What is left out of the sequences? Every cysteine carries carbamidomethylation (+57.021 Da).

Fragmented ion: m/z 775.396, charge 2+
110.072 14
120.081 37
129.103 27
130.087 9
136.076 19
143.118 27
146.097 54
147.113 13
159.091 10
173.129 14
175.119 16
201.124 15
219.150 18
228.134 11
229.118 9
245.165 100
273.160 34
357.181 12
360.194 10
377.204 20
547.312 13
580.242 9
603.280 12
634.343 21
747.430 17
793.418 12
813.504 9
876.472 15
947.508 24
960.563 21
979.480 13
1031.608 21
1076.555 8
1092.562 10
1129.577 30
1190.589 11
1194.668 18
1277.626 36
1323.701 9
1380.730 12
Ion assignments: 120.081 -> immonium F, 129.103 -> y1-H2O, 130.087 -> y1-NH3, 147.113 -> y1, 173.129 -> LS-CO internal, 201.124 -> LS internal, 245.165 -> a2, 273.160 -> b2, 360.194 -> b3, 377.204 -> y3, 547.312 -> y5, 603.280 -> b5, 634.343 -> y6, 747.430 -> y7, 876.472 -> y8, 947.508 -> y9, 1076.555 -> y10, 1190.589 -> y11, 1277.626 -> y12
Suggested sequence: (+26)-VFSNEAELSGITEK
Conf.: moderate, 70%
Alternative assignments: other - very low, 30%
Neutral mass: 1548.777 Da

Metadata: Derived from Ursus arctos arctos. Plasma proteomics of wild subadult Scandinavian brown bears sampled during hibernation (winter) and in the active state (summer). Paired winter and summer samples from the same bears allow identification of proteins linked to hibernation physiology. The proteins underwent trypsin digestion. These are HCD spectra acquired on Q Exactive HF.